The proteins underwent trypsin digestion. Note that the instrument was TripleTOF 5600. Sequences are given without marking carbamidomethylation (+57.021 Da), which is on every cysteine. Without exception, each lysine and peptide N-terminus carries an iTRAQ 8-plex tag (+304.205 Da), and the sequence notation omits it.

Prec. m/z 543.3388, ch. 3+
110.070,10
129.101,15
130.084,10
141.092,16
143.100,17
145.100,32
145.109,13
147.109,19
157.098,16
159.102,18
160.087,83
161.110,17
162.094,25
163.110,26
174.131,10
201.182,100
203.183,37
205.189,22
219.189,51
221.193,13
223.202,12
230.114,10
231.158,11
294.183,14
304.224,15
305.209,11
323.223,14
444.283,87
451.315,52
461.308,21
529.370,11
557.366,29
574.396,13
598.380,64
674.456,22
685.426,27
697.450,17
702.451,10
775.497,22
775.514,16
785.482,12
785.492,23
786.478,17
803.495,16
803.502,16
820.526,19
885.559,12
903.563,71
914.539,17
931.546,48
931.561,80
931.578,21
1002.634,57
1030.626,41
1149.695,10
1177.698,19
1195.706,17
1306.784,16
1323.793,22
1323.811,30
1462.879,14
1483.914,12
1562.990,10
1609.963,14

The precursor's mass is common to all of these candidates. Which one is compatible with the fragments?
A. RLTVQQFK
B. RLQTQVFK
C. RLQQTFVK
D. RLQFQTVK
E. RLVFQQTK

Final answer: B, RLQTQVFK.

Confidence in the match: firm
Annotated peaks: 231.158 b1 2+ | 305.209 tag ion | 451.315 y1 | 461.308 b1 | 557.366 b2-NH3 | 574.396 b2 | 598.380 y2 | 674.456 a3 | 685.426 b3-NH3 | 697.450 y3 | 702.451 b3 | 785.492 b4-H2O | 786.478 b4-NH3 | 803.502 b4 | 903.563 a5 | 914.539 b5-NH3 | 931.561 b5 | 1002.634 a6 | 1030.626 b6 | 1149.695 y7-H2O | 1177.698 b7